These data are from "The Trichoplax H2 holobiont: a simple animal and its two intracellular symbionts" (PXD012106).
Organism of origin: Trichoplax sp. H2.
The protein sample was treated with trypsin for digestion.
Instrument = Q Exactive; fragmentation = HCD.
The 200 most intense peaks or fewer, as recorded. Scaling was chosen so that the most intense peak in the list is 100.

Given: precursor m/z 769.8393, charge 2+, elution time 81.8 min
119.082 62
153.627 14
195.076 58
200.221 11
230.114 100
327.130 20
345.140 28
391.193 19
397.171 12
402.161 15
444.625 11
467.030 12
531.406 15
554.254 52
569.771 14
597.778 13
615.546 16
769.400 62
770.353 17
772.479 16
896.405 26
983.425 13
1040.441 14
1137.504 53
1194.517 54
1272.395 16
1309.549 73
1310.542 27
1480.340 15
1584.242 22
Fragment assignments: y3 391.19; y4 554.25; y7 896.41; y8 983.43; y9 1040.44; y10 1137.50; y11 1194.52; y11^2+ 597.78; y12 1309.55; b2 230.11; b3 345.14; b4 402.16; b3-H2O 327.13; y12 13C 1310.54
Peptide call: TQDGPGSDNIYSER
Confidence in the match: confident, 99%
Elemental formula: C62H95N19O27 | Mass error: -0.3 ppm | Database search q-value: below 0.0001 | From protein: Uncharacterized protein (TRIADDRAFT_62000, B3SCK0) | Position in protein: 215-228 | Order not fixed by the main ion series: T1-Q2, D8-I10, S12-R14